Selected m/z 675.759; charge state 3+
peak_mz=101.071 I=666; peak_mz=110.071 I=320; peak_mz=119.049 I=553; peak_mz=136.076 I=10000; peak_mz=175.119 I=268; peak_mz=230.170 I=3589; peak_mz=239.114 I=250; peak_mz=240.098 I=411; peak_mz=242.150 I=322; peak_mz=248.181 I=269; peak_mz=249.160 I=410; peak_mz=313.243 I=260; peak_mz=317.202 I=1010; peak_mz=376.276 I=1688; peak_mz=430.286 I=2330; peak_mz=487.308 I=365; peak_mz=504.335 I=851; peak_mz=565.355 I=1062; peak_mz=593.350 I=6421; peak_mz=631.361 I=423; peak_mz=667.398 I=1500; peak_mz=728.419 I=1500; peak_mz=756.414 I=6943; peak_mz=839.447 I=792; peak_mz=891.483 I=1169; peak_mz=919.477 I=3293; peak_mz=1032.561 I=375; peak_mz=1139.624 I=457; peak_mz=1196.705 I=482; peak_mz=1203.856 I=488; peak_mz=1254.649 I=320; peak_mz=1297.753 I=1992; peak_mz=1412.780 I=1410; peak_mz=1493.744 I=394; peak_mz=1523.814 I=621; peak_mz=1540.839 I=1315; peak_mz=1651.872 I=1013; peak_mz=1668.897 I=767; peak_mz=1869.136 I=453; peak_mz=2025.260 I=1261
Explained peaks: 101.071 -> Q immonium | 175.119 -> y1 | 230.170 -> intact tag | 2025.260 -> p
Top candidate: [TMT6plex]-ALLAQK[TMT6plex]QEVLGQLR
Match probability: 60%
Other candidates: anything else (40%)
Observed mass: 2024.255 Da

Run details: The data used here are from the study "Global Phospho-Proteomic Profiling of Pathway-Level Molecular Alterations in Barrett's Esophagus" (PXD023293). Origin (species): Homo sapiens. Sample details: material: esophageal biopsy; multiplexed: Barrett's esophagus, paired adjacent normal and non-Barrett's control biopsies. Digestion was done with trypsin. The mass spectrometer was Q Exactive HF-X. Note that fragments of known charge are reported as if singly charged.